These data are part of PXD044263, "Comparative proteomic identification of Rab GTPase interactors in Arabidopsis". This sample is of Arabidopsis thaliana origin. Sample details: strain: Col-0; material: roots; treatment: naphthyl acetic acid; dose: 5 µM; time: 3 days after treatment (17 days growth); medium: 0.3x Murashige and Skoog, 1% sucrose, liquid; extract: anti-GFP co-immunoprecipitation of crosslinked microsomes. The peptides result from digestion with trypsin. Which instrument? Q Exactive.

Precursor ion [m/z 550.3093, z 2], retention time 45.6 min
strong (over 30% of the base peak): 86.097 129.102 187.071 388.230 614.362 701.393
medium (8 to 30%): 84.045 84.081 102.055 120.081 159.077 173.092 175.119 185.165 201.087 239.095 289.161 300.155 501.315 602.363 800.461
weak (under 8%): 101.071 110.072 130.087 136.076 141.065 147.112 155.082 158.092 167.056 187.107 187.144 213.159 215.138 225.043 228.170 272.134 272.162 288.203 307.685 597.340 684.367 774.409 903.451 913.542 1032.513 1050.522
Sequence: GELVSPTQLR
Conf.: very strong
Chemical formula: C47H82N14O16 | Monoisotopic mass: 1098.6033 Da | Intensity explained: 59% | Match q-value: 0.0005 | Precursor neutral mass: 1098.604 Da
Annotated peaks: 86.097 is imm(L/I), 701.393 is y6, 187.071 is b2, 614.362 is y5, 175.119 is y1, 800.461 is y7, 300.155 is b3, 102.055 is imm(E), 159.077 is a2, 185.165 is int. LV-CO, 84.045 is imm(E-H2O), 213.159 is int. LV, 913.542 is y8, 158.092 is y1-NH3, 187.107 is int. VS, 288.203 is y2, 101.071 is imm(Q), 597.340 is y5-NH3, 272.162 is a3, 307.685 is y5++